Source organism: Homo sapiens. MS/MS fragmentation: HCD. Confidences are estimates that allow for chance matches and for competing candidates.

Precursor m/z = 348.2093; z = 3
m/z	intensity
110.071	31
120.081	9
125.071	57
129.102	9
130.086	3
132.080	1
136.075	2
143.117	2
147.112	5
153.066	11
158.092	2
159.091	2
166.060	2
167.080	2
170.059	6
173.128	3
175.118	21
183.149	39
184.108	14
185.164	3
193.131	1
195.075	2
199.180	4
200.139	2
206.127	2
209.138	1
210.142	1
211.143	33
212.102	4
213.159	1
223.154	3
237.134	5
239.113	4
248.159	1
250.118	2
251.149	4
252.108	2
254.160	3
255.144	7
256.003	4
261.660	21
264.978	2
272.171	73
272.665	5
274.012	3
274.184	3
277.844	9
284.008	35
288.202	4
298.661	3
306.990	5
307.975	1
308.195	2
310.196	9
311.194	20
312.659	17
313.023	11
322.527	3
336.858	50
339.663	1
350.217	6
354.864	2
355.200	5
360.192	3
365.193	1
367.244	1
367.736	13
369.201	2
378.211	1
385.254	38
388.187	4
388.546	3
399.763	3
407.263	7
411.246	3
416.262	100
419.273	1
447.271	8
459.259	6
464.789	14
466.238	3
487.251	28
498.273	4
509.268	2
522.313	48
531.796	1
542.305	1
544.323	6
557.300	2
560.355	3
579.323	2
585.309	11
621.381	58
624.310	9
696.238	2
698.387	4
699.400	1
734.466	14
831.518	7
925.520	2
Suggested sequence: NPPIVHIPR
Assignment confidence: very strong
Other candidates: -
Modified residues: none | Calculated mass: 1041.6083 Da | Backbone bonds with an ion: 8 of 8 | Source protein: ATP-dependent RNA helicase homolog DQX1 (DQX1, Q8TE96) | Location: 218-226 | Taxon: Homo sapiens | Observed mass: 1041.606 Da | Order not shown by the fragments: none
What each peak is: Imm-H (110.071), y1-NH3 (158.092), y1 (175.118), int. PI-CO (183.149), a2 (184.108), int. IV-CO (185.164), y3++ (193.131), b2-NH3 (195.075), int. VH-CO (209.138), int. PI (211.143), b2 (212.102), int. IV (213.159), int. HI-CO (223.154), int. VH (237.134), int. HI (251.149), y2-H2O (254.160), y2-NH3 (255.144), y4++ (261.660), y2 (272.171), y7+++ (277.844), int. PPI (308.195), y8+++ (310.196), y5++ (311.194), int. IVH (350.217), y3-H2O (367.244), y6++ (367.736), y3 (385.254), int. PPIV (407.263), y7++ (416.262), int. PIVH (447.271), y8++ (464.789), y4 (522.313), int. PPIVH (544.323), int. PIVHI (560.355), y5 (621.381), y6 (734.466), y7 (831.518)